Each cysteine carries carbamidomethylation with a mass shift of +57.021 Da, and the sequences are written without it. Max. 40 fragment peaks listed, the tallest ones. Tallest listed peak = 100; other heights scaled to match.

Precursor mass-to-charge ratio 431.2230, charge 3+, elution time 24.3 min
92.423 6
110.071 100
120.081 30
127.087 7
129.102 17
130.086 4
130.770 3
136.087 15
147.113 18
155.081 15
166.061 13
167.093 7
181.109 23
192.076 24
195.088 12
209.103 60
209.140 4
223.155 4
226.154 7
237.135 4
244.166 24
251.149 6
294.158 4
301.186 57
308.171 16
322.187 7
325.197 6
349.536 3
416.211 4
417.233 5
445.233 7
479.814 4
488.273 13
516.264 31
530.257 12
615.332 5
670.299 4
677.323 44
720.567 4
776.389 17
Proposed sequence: AHLGHVFNDGPK
Confidence: firm
Elemental formula: C58H86N18O16
Monoisotopic mass: 1290.6469 Da
Mass error: +0.2 ppm
Matched intensity: 87%
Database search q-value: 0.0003
Protein's organism: Helicobacter pylori
Order not shown by the fragments: A1-H2, G4-H5
Assignments: 110.07 imm(H); 120.08 imm(F); 127.09 int(GP-CO); 129.10 y1-H2O; 130.09 y1-NH3; 147.11 y1; 155.08 int(GP); 167.09 int(GH-CO); 181.11 a2; 195.09 int(GH); 209.10 b2; 209.14 int(HV-CO); 223.16 int(HL-CO); 226.15 y2-H2O; 237.14 int(HV); 244.17 y2; 251.15 int(HL); 294.16 int(GHV); 301.19 y3; 308.17 b6++; 322.19 b3; 416.21 y4; 445.23 int(HLGH); 488.27 a5; 516.26 b5; 530.26 y5; 615.33 b6; 677.32 y6; 776.39 y7

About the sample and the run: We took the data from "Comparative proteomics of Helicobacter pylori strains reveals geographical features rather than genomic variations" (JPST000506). Sample details: organism: Helicobacter pylori. The proteins underwent trypsin digestion.